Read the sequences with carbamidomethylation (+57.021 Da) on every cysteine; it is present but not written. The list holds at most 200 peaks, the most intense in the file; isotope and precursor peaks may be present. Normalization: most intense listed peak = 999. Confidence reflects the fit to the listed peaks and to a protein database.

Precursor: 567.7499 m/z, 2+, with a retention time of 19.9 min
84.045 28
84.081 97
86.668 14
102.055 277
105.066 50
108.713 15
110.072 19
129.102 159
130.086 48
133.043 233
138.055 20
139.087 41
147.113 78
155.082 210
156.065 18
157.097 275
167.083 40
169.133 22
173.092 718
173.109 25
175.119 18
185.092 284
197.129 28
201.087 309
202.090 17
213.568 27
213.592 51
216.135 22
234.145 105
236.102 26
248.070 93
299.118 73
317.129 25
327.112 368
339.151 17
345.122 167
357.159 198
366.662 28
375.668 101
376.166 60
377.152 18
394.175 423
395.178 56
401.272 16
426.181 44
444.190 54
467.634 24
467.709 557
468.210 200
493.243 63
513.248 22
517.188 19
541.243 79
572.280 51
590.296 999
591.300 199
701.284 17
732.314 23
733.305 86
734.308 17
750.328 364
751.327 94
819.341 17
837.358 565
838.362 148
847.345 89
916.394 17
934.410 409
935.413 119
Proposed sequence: AEPSCPVCSK (almost certain)
Chemical formula: C45H75N13O17S2
Calculated monoisotopic mass: 1133.4845 Da
Error: +0.6 ppm
Bond coverage: 8 of 9
Cleavage: one end was not made by the enzyme
Residues the ladder does not order: A1-E2
Fragment annotation:
imm. E-H2O: 84.045
imm. K-NH3: 84.081
imm. E: 102.055
y1-H2O: 129.102
y1-NH3: 130.086
imm. C(cam): 133.043
y1: 147.113
int. PS-CO: 157.097
int. PS-H2O: 167.083
int. PV-CO: 169.133
a2: 173.092
int. PS: 185.092
int. PV: 197.129
b2: 201.087
b2 isotope: 202.090
y2-H2O: 216.135
y2: 234.145
int. SC: 248.070
int. PSC-H2O: 327.112
int. PSC: 345.122
int. CPV: 357.159
y6-H2O++: 366.662
y6++: 375.668
y3-H2O: 376.166
y3-NH3: 377.152
y3: 394.175
y3 isotope: 395.178
int. SCPV: 444.190
y8++: 467.709
y8++ isotope: 468.210
y4: 493.243
int. CPVC: 517.188
int. PSCPV: 541.243
y5-H2O: 572.280
y5: 590.296
y5 isotope: 591.300
y6-H2O: 732.314
y6-NH3: 733.305
y6-NH3 isotope: 734.308
y6: 750.328
y6 isotope: 751.327
y7-H2O: 819.341
y7: 837.358
y7 isotope: 838.362
y8-H2O: 916.394
y8: 934.410
y8 isotope: 935.413

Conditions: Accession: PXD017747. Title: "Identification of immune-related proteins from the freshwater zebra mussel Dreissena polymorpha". The material is from Dreissena polymorpha. Digestion protease: trypsin. Tandem mass spectra were obtained on Q Exactive HF.